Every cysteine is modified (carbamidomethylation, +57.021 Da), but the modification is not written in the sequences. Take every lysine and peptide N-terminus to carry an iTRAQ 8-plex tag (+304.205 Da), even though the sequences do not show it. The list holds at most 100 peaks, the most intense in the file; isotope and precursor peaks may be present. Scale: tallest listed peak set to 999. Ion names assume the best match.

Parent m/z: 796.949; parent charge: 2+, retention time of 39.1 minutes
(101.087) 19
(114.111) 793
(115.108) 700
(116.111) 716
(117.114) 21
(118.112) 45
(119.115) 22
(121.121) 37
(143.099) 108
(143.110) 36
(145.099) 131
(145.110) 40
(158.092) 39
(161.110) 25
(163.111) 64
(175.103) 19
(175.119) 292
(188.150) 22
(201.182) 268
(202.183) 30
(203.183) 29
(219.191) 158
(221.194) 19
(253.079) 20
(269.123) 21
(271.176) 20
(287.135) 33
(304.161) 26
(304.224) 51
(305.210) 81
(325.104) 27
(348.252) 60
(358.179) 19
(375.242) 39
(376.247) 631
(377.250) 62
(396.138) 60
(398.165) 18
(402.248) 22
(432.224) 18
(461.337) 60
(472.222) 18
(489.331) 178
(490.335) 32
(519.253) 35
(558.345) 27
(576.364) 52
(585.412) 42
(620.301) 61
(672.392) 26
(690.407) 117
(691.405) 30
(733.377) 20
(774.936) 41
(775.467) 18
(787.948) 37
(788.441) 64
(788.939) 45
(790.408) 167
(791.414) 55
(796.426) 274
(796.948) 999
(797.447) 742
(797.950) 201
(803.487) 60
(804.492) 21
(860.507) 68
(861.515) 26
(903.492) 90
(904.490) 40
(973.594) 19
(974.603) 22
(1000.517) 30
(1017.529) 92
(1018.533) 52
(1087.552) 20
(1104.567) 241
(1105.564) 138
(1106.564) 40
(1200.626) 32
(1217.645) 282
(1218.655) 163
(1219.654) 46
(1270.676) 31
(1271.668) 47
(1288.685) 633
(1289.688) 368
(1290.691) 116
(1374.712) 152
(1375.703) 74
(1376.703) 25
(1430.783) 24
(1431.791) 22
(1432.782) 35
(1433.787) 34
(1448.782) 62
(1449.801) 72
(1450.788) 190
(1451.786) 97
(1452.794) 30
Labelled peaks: reporter 114.111, reporter 115.108, reporter 116.111, reporter 117.114, reporter 118.112, reporter 119.115, reporter 121.121, y1-NH3 158.092, y1 175.119, y2-NH3 287.135, y2 304.161, whole tag 305.210, a1 348.252, b1 376.247, b1 13C 377.250, y3 432.224, a2 461.337, b2 489.331, b2 13C 490.335, y4 519.253, b3-H2O 558.345, b3 576.364, y5 620.301, b4-H2O 672.392, b4 690.407, b4 13C 691.405, y6 733.377, p-H2O++ 787.948, p-NH3++ 788.441, p-NH3++ 13C 788.939, y7 790.408, y7 13C 791.414, p++ 796.948, p++ 13C 797.447, p++ 13C2 797.950, b5 803.487, b5 13C 804.492, b6 860.507, b6 13C 861.515, y8 903.492, y8 13C 904.490, b7 973.594, b7 13C 974.603, y9-NH3 1000.517, y9 1017.529, y9 13C 1018.533, y10-NH3 1087.552, y10 1104.567, y10 13C 1105.564, y10 13C2 1106.564, y11-NH3 1200.626, y11 1217.645, y11 13C 1218.655, y11 13C2 1219.654
Leading candidate: ALSNLGLTSQER
Est. probability: 99%
Alternative assignments: none
Modified residues: only the fixed ones | Formula: C60[13C]7H117N20[15N]O23 | Monoisotopic mass: 1591.8836 Da | Share of listed intensity explained: 69% | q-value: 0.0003

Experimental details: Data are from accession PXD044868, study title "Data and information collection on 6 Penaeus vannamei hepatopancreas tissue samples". Sample species: Penaeus vannamei. Conditions of this sample: material: hepatopancreas; treatment: white spot syndrome virus infection; time: 12 h post infection. Digestion was done with trypsin. The data come from Q Exactive HF.